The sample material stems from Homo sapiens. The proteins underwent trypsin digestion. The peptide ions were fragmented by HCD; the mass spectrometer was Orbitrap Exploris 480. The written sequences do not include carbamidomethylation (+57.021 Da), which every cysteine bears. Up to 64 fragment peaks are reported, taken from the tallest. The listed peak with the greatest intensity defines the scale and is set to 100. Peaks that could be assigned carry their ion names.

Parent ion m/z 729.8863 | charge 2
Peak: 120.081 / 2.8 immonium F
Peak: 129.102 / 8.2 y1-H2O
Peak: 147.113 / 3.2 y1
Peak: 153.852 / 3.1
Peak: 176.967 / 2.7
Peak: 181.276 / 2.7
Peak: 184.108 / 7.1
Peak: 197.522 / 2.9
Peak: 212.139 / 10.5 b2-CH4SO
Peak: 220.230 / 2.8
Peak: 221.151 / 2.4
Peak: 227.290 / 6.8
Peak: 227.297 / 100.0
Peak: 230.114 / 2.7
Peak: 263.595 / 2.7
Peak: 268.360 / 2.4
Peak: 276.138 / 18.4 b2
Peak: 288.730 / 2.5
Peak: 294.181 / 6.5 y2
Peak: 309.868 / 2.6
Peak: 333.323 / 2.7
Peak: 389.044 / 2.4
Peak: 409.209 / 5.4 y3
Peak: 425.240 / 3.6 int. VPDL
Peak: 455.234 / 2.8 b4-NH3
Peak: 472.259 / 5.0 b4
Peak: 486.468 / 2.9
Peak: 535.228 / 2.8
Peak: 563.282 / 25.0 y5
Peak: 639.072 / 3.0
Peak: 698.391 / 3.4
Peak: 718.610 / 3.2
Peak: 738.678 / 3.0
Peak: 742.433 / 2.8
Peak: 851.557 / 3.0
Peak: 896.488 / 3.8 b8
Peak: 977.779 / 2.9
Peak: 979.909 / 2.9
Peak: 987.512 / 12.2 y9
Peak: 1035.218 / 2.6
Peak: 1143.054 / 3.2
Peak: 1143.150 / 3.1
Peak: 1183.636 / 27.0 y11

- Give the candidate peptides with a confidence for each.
  M[Oxidation]KPVPDLVPGN[Deamidated]FK
Match confidence: 98%

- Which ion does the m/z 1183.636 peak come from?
  The signal at m/z 1183.636 is annotated y11: the last 11 residues (PVPDLVPGNFK), charge 1+.

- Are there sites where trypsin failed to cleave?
  No missed sites.

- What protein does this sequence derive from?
  Fibrinogen alpha chain (FGA, P02671), residues 226 to 238.